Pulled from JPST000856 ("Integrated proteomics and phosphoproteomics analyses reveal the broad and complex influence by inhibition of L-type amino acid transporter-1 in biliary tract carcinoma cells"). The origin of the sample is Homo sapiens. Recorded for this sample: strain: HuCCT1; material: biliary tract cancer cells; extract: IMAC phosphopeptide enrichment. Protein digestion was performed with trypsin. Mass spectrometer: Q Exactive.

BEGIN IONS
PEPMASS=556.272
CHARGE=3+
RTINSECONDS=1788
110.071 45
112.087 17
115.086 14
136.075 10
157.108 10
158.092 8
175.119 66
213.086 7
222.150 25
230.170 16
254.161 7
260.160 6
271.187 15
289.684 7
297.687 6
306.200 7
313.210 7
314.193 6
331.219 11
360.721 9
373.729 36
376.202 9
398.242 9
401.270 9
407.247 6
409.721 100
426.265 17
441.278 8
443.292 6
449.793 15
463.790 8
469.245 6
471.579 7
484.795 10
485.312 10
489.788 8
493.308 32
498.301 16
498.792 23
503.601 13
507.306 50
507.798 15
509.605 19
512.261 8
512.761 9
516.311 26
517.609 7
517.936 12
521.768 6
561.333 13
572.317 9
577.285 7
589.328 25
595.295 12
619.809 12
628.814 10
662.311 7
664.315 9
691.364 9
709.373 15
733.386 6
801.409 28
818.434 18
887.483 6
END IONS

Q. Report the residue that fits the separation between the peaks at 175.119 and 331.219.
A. The gap comes to 156.100. The residue that fits is arginine (R), residue mass 156.101.

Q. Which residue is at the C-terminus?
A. R (arginine).

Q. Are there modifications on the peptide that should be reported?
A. Yes, the peptide carries a TMT 6/10/11-plex tag on the N-terminus and phosphorylation on S7.

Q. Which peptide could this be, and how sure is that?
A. (tmt)-GRYPDHS(ph)VDRR
Est. probability: 0.99

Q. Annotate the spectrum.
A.
ion	m/z
imm. H	110.071
imm. R-NH3	112.087
imm. Y	136.075
y1-H2O	157.108
y1-NH3	158.092
y1	175.119
int. PD	213.086
b2++	222.150
cleaved tag	230.170
y2-H2O	313.210
y2-NH3	314.193
y2	331.219
y6-H3PO4++	376.202
b5++	409.721
b2-NH3	426.265
b2	443.292
b6-H2O++	469.245
b7-H3PO4++	512.761
b3-NH3	589.328
b9-H3PO4++	619.809
b5-NH3	801.409
b5	818.434

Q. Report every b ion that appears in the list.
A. b2 and b5.